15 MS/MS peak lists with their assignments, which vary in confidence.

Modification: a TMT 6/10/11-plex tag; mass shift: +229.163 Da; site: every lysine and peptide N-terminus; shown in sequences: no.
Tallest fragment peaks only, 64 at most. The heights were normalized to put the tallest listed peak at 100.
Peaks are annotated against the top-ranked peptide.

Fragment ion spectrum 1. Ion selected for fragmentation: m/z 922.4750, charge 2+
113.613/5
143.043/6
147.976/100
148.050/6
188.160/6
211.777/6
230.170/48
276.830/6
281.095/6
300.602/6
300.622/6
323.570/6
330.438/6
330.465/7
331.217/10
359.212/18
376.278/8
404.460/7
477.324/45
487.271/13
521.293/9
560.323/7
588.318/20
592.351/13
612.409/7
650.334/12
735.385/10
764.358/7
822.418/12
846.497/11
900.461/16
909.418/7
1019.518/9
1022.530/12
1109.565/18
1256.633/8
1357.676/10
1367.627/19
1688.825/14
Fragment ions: y1 at 376.278, y2 at 477.324, y3 at 592.351, y8 at 1022.530, y9 at 1109.565, y10 at 1256.633, y11 at 1357.676, b1 at 359.212, b2 at 487.271, b3 at 588.318, b4 at 735.385, b5 at 822.418, b11 at 1367.627, a1 at 331.217, a3 at 560.323, intact tag at 230.170
Ranking: {"EQTFSGGTSQDTK": "99%"}
Formula: C72[13C]8H128N18[15N]2O29 | Theoretical neutral mass: 1842.9365 Da | Precursor mass error: -0.6 ppm

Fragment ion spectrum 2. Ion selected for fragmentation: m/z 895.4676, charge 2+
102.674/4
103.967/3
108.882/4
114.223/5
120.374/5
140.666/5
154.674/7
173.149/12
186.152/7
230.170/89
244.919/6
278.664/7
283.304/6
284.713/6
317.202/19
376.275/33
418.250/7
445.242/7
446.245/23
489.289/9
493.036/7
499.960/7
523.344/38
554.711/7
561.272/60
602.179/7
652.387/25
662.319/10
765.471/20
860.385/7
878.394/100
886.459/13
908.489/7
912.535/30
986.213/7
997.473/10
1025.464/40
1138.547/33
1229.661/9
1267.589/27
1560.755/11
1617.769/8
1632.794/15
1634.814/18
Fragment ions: y1 at 376.275, y2 at 523.344, y3 at 652.387, y4 at 765.471, y5 at 912.535, y8 at 1229.661, b1 at 317.202, b2 at 446.245, b3 at 561.272, b4 at 662.319, b6 at 878.394, b7 at 1025.464, b8 at 1138.547, b9 at 1267.589, b6-H2O at 860.385, a2 at 418.250, a7 at 997.473, prec-H2O 2+ at 886.459, intact tag at 230.170
Ranking: {"SEDTTDFLEFK": "99%"}
Formula: C75[13C]8H126N14[15N]2O27 | Theoretical neutral mass: 1788.9187 Da | Precursor mass error: +1.1 ppm

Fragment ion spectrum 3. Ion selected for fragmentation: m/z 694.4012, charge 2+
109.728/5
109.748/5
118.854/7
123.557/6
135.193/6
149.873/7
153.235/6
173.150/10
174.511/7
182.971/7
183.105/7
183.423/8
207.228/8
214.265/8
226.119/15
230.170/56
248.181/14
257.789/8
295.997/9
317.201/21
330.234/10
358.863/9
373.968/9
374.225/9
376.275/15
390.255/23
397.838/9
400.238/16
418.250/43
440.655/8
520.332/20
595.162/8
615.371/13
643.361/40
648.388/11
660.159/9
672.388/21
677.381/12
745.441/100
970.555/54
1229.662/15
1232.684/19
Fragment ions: y1 at 376.275, y3 at 520.332, y4 at 648.388, y5 at 745.441, y7 at 970.555, b1 at 317.201, b2 at 418.250, b4 at 643.361, b2-H2O at 400.238, a2 at 390.255, int. PQ at 226.119, intact tag at 230.170
Ranking: {"STPQPQSGK": "99%"}
Formula: C54[13C]8H104N14[15N]2O19 | Theoretical neutral mass: 1386.7873 Da | Precursor mass error: +0.4 ppm

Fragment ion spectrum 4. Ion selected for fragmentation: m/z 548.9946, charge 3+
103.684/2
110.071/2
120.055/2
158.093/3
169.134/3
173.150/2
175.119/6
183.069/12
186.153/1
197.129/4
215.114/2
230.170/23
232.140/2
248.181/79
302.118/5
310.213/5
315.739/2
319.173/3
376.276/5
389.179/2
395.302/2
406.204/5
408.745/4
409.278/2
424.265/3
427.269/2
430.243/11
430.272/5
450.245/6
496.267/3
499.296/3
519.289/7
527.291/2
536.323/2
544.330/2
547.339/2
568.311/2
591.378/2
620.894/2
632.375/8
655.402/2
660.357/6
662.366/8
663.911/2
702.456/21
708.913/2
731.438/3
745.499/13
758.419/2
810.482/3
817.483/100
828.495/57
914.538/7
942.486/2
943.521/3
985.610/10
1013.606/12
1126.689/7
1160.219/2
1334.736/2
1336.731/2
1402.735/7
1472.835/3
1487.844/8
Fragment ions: y1 at 175.119, y2 at 232.140, y3 at 319.173, y4 at 406.204, y5 at 519.289, y6 at 632.375, y7 at 731.438, y8 at 828.495, y9 at 943.521, b2 at 702.456, b3 at 817.483, b4 at 914.538, b5 at 1013.606, b6 at 1126.689, b8 2+ at 663.911, y1-NH3 at 158.093, y2-NH3 at 215.114, y4-NH3 at 389.179, y8-H2O at 810.482, a5 at 985.610, int. PV-CO at 169.134, int. PV at 197.129, int. PVL at 310.213, intact tag at 230.170
Ranking: {"KDDPVLLSSGR": "99%"}
Formula: C66[13C]8H127N17[15N]2O22 | Theoretical neutral mass: 1643.9612 Da | Precursor mass error: +0.5 ppm

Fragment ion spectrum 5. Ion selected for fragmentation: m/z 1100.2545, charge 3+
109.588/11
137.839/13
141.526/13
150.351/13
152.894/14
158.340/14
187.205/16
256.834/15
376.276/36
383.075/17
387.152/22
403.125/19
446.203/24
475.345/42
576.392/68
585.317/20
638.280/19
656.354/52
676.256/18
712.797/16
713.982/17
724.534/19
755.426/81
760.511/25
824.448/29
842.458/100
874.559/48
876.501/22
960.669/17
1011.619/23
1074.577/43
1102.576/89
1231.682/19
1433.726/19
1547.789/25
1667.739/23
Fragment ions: y1 at 376.276, y2 at 475.345, y3 at 576.392, y5 at 760.511, y6 at 874.559, y7 at 1011.619, y15 2+ at 876.501, b5 at 585.317, b6 at 656.354, b7 at 755.426, b8 at 842.458, b10 at 1102.576, b13 at 1433.726, b14 at 1547.789, b8-H2O at 824.448, a10 at 1074.577, int. PSSD at 387.152, int. PSFN at 446.203
Ranking: {"GGPGSAVSPYPSFNPSSDVAALHNAITVK": "90%"}
Formula: C142[13C]8H234N36[15N]2O45 | Theoretical neutral mass: 3297.7399 Da | Precursor mass error: +0.5 ppm

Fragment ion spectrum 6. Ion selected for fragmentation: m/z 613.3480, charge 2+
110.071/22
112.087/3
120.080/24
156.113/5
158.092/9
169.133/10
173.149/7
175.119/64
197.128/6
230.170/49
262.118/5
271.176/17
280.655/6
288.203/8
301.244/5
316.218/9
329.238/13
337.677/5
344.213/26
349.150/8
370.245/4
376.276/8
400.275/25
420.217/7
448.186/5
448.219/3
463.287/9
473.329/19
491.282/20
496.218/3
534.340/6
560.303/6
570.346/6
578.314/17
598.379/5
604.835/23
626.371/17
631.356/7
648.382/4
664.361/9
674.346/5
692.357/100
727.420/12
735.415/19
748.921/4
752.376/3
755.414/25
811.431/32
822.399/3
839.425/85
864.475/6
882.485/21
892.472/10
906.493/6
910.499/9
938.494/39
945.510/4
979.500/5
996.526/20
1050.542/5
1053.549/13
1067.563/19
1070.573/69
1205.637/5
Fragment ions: y1 at 175.119, y2 at 288.203, y4 at 534.340, y5 at 648.382, y6 at 735.415, y7 at 882.485, b1 at 344.213, b2 at 491.282, b3 at 578.314, b4 at 692.357, b5 at 839.425, b6 at 938.494, y1-NH3 at 158.092, y2-NH3 at 271.176, y3-NH3 at 370.245, y5-NH3 at 631.356, y7-H2O at 864.475, b3-H2O at 560.303, b4-H2O at 674.346, b5-NH3 at 822.399, a1 at 316.218, a2 at 463.287, a4 at 664.361, a5 at 811.431, a6 at 910.499, prec-NH3 2+ at 604.835, int. NF at 262.118, int. FSN at 349.150, int. SNFV at 448.219, int. FSNF at 496.218, Imm-R-NH3 at 112.087, Imm-F at 120.080, intact tag at 230.170
Ranking: {"NFSNFVLR": "99%"}
Formula: C54[13C]4H89N14[15N]O14 | Theoretical neutral mass: 1224.6818 Da | Precursor mass error: -0.3 ppm

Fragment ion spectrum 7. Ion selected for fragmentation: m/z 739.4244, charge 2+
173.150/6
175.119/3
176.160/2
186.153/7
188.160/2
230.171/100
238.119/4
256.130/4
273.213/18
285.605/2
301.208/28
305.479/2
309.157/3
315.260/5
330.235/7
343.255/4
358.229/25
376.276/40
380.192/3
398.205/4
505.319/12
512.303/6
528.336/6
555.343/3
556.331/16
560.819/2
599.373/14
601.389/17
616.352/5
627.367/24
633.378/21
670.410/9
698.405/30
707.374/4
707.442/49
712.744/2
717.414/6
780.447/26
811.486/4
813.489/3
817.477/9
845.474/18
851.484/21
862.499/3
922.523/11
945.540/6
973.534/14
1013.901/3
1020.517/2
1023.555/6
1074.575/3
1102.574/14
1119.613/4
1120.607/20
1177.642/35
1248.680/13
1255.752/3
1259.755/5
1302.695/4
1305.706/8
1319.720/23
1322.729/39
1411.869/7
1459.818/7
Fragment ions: y1 at 376.276, y2 at 505.319, y3 at 633.378, y4 at 780.447, y5 at 851.484, y6 at 922.523, y8 2+ at 560.819, y9 at 1177.642, b1 at 301.208, b2 at 358.229, b4 at 556.331, b5 at 627.367, b6 at 698.405, b7 at 845.474, b8 at 973.534, b9 at 1102.574, y3-NH3 at 616.352, a1 at 273.213, a2 at 330.235, a4 at 528.336, a5 at 599.373, a6 at 670.410, a7 at 817.477, a8 at 945.540, a9 at 1074.575, int. GPT-H2O at 238.119, int. GPT at 256.130, intact tag at 230.171
Ranking: {"AGPTAAFQEK": "99%"}
Formula: C61[13C]8H110N14[15N]2O19 | Theoretical neutral mass: 1476.8342 Da | Precursor mass error: +0.0 ppm

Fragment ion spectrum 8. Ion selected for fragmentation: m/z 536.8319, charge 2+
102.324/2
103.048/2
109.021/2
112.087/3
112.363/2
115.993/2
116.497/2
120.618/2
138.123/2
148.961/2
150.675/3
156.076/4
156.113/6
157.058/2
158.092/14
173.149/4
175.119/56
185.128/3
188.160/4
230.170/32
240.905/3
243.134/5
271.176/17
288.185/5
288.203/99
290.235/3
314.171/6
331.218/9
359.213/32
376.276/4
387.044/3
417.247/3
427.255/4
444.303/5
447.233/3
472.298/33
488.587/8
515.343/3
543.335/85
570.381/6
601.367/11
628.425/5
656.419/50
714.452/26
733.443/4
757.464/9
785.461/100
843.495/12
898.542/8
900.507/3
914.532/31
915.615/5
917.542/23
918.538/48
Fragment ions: y1 at 175.119, y2 at 288.203, y3 at 417.247, y5 at 601.367, y6 at 714.452, b1 at 359.213, b2 at 472.298, b3 at 543.335, b4 at 656.419, b5 at 785.461, b6 at 898.542, y1-NH3 at 158.092, y2-NH3 at 271.176, a1 at 331.218, a2 at 444.303, a3 at 515.343, a4 at 628.425, a5 at 757.464, int. LA at 185.128, int. IE at 243.134, int. AIE at 314.171, int. LAIE at 427.255, Imm-R-NH3 at 112.087, intact tag at 230.170
Ranking: {"ELAIELR": "50%", "EIAIELR": "50%"}

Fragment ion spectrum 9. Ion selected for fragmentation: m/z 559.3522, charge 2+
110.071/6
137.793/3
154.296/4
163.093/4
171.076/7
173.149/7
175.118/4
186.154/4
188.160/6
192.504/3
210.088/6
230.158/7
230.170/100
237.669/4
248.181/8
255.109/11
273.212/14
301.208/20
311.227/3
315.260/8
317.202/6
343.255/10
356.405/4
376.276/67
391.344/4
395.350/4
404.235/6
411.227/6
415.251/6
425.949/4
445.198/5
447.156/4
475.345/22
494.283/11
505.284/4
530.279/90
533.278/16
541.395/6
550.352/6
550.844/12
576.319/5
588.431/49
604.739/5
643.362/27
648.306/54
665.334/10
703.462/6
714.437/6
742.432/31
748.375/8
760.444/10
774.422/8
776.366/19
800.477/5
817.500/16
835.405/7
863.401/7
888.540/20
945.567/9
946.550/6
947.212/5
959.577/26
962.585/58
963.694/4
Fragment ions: y1 at 376.276, y2 at 475.345, y3 at 588.431, y4 at 703.462, y6 at 817.500, b1 at 301.208, b3 at 415.251, b4 at 530.279, b5 at 643.362, b6 at 742.432, y6-NH3 at 800.477, a1 at 273.212, a6 at 714.437, prec-H2O 2+ at 550.352, prec-NH3 2+ at 550.844, intact tag at 230.170
Ranking: {"AGGDLVK": "95%"}
Formula: C44[13C]8H90N10[15N]2O14 | Theoretical neutral mass: 1116.6909 Da | Precursor mass error: -0.9 ppm

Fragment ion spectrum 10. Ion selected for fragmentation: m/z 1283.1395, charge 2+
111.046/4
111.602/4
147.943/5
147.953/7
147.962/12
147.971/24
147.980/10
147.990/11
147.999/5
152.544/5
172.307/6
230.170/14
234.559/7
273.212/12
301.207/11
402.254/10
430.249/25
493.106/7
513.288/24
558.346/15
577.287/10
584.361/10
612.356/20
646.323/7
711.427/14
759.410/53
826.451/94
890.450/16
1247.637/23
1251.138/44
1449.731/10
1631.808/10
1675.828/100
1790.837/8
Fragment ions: y6 at 646.323, y7 at 759.410, y11 at 1247.637, y13 at 1449.731, y15 at 1675.828, b1 at 301.207, b2 at 430.249, b3 at 577.287, b6 at 890.450, b3-CH4SO at 513.288, b4-CH4SO at 612.356, b5-CH4SO at 711.427, b6-CH4SO at 826.451, a1 at 273.212, a2 at 402.254, prec-CH4SO 2+ at 1251.138, intact tag at 230.170
Ranking: {"AEM(ox)VVDPETTPYLDIANQTGR": "90%"}
Formula: C107[13C]4H178N27[15N]O39S | Theoretical neutral mass: 2564.2631 Da | Precursor mass error: +0.5 ppm

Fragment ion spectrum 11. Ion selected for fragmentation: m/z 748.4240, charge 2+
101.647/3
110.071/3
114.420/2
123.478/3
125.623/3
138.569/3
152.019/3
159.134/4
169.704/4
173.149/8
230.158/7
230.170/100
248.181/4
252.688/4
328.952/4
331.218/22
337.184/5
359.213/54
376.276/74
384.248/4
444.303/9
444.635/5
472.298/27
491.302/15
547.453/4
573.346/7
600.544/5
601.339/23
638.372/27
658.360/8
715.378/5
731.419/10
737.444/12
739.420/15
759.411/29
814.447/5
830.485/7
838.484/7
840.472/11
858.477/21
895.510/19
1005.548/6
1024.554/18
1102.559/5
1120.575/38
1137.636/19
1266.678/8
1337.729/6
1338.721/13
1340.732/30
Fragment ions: y1 at 376.276, y2 at 491.302, y3 at 638.372, y4 at 737.444, y5 at 838.484, y6 at 895.510, y7 at 1024.554, y8 at 1137.636, b1 at 359.213, b2 at 472.298, b3 at 601.339, b4 at 658.360, b5 at 759.411, b6 at 858.477, b7 at 1005.548, b8 at 1120.575, b6-H2O at 840.472, b8-H2O at 1102.559, a1 at 331.218, a2 at 444.303, a3 at 573.346, a5 at 731.419, a6 at 830.485, prec-H2O 2+ at 739.420, intact tag at 230.170
Ranking: {"EIEGTVFDK": "99%"}
Formula: C62[13C]8H112N12[15N]2O21 | Theoretical neutral mass: 1494.8336 Da | Precursor mass error: -0.1 ppm

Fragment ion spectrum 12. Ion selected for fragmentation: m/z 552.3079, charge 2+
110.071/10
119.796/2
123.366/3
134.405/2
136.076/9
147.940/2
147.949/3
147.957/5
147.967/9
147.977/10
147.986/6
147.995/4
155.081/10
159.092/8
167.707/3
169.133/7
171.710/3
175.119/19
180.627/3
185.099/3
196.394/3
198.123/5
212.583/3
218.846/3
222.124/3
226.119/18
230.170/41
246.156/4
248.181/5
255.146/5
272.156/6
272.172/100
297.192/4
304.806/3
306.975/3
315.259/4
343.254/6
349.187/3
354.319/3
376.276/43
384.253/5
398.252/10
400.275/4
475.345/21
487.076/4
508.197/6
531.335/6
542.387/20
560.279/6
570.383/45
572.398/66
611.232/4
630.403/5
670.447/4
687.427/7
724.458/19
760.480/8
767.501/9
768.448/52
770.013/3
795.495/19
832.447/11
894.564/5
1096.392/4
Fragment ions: y1 at 175.119, y2 at 272.172, b1 at 343.254, b2 at 400.275, b4 at 570.383, b6 at 832.447, y2-NH3 at 255.146, b6-CH4SO at 768.448, a1 at 315.259, a4 at 542.387, intact tag at 230.170
Ranking: {"LGGLM(ox)DPR": "95%"}
Formula: C44[13C]4H83N12[15N]O14S | Theoretical neutral mass: 1102.6008 Da | Precursor mass error: +0.4 ppm

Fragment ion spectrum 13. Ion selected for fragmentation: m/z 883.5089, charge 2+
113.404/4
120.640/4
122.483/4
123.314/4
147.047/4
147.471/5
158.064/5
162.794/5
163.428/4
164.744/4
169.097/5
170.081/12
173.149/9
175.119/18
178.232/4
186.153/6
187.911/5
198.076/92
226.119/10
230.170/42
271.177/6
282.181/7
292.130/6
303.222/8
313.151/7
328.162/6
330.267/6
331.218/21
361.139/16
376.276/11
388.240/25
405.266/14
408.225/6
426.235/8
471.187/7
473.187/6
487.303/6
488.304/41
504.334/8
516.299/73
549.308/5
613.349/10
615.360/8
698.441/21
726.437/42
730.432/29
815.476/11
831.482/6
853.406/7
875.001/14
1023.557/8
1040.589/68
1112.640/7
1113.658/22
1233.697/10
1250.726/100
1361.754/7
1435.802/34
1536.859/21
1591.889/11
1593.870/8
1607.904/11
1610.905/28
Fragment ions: y1 at 175.119, y4 at 487.303, y5 at 615.360, y7 at 815.476, y9 at 1040.589, y11 at 1250.726, y13 at 1435.802, b1 at 331.218, b2 at 388.240, b3 at 516.299, b4 at 613.349, b5 at 726.437, b13 at 1591.889, y2-NH3 at 271.177, y9-NH3 at 1023.557, y11-NH3 at 1233.697, y12-NH3 at 1361.754, a1 at 303.222, a3 at 488.304, a5 at 698.441, prec-NH3 2+ at 875.001, int. QP at 226.119, int. PQS at 313.151, int. QQA at 328.162, int. LPQS at 426.235, intact tag at 230.170
Ranking: {"TGQPLPQSIQQALR": "99%"}
Formula: C74[13C]4H133N22[15N]O23 | Theoretical neutral mass: 1765.0049 Da | Precursor mass error: -0.9 ppm

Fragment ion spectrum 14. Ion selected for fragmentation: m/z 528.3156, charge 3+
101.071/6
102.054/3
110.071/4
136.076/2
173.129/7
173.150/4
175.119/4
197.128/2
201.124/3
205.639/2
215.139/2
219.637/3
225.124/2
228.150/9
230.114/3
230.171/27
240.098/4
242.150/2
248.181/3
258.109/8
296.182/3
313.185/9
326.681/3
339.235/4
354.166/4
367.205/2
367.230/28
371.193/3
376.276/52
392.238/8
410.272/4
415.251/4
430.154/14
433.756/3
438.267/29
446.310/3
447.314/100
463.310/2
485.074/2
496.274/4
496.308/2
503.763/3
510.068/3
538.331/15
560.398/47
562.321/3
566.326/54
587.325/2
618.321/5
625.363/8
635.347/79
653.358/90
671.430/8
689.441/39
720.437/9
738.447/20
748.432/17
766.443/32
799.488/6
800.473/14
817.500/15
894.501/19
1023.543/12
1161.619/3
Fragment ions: y1 at 376.276, y2 at 447.314, y3 at 560.398, y4 at 689.441, y5 at 817.500, b1 at 367.230, b2 at 438.267, b2 2+ at 219.637, b3 at 566.326, b4 at 653.358, b5 at 766.443, b6 at 894.501, b7 at 1023.543, y4-H2O at 671.430, y5-H2O at 799.488, y5-NH3 at 800.473, b4-H2O at 635.347, b5-H2O at 748.432, b7-NH3 2+ at 503.763, a1 at 339.235, a2 at 410.272, a3 at 538.331, a4 at 625.363, a5 at 738.447, int. SL-CO at 173.129, int. SL at 201.124, int. QE-CO at 230.114, int. QE-H2O at 240.098, int. LQ at 242.150, int. QE at 258.109, int. LQE at 371.193, Imm-Q at 101.071, Imm-H at 110.071, intact tag at 230.171
Ranking: {"HAQSLQELAK": "99%"}
Formula: C64[13C]8H121N17[15N]2O20 | Theoretical neutral mass: 1581.9244 Da | Precursor mass error: +0.3 ppm

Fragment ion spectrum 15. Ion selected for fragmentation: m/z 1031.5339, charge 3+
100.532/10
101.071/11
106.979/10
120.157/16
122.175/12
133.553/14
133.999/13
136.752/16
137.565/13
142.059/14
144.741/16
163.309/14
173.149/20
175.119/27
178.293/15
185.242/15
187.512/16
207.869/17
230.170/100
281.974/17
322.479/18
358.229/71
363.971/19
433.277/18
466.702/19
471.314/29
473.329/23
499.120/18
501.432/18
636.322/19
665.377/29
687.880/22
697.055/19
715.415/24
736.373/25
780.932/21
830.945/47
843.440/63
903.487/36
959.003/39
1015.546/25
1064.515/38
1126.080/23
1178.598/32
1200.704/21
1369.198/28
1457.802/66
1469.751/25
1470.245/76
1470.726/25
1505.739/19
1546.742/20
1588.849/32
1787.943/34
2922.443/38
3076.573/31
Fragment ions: y1 at 175.119, y6 at 736.373, y9 at 1064.515, b1 at 358.229, b2 at 471.314, b5 at 843.440, b6 at 1200.704, b7 2+ at 665.377, b8 at 1457.802, b9 at 1588.849, b11 at 1787.943, Imm-Q at 101.071, intact tag at 230.170
Ranking: {"QLQEDKEQMAQQLAQETQGFQR": "99%"}
Formula: C125[13C]8H216N36[15N]2O44S | Theoretical neutral mass: 3091.5762 Da | Precursor mass error: +1.2 ppm

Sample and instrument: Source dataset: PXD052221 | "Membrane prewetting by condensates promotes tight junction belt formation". The sample comes from Canis lupus familiaris. Proteins were digested with trypsin. Spectrometer: Orbitrap Fusion Lumos.